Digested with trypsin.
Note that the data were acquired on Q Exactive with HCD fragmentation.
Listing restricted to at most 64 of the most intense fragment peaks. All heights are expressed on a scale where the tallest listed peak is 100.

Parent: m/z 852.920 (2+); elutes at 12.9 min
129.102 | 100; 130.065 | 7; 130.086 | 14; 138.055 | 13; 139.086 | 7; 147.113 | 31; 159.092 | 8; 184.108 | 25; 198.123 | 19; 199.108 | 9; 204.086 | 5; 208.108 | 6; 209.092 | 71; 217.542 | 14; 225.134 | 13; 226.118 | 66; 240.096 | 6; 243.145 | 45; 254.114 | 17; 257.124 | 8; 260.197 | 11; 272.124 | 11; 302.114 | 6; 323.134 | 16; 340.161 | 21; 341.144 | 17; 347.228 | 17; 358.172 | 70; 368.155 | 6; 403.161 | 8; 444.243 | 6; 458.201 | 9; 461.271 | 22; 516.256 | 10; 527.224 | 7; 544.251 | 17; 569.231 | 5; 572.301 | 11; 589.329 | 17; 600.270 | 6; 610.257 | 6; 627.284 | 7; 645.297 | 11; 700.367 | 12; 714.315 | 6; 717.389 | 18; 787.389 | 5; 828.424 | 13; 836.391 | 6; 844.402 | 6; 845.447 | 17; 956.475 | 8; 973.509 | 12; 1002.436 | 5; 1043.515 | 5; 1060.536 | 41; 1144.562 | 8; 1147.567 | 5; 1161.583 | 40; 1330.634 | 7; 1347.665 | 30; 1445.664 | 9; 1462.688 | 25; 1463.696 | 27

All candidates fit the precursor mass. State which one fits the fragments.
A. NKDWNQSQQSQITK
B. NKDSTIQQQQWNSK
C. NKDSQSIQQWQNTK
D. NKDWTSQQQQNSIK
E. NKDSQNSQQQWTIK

D = NKDWTSQQQQNSIK. Match counts for b and y ions: 7 for A, 7 for B, 5 for C, 16 for D and 7 for E.

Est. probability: 0.99
What each peak is:
129.10  y1-H2O
130.09  y1-NH3
147.11  y1
159.09  imm W
225.13  b2-H2O
226.12  b2-NH3
243.15  b2
257.12  internal QQ
260.20  y2
302.11  internal DW
340.16  b3-H2O
341.14  b3-NH3
347.23  y3
358.17  b3
403.16  internal DWT
444.24  y4-NH3
458.20  internal QQNS
461.27  y4
516.26  a4
527.22  b4-NH3
544.25  b4
572.30  y5-NH3
589.33  y5
627.28  b5-H2O
645.30  b5
700.37  y6-NH3
714.32  b6-H2O
717.39  y6
787.39  y13-NH3^2
828.42  y7-NH3
844.40  parent-NH3^2
845.45  y7
956.48  y8-NH3
973.51  y8
1043.52  y9-NH3
1060.54  y9
1144.56  y10-NH3
1161.58  y10
1330.63  y11-NH3
1347.67  y11
1462.69  y12
1463.70  y12 isotope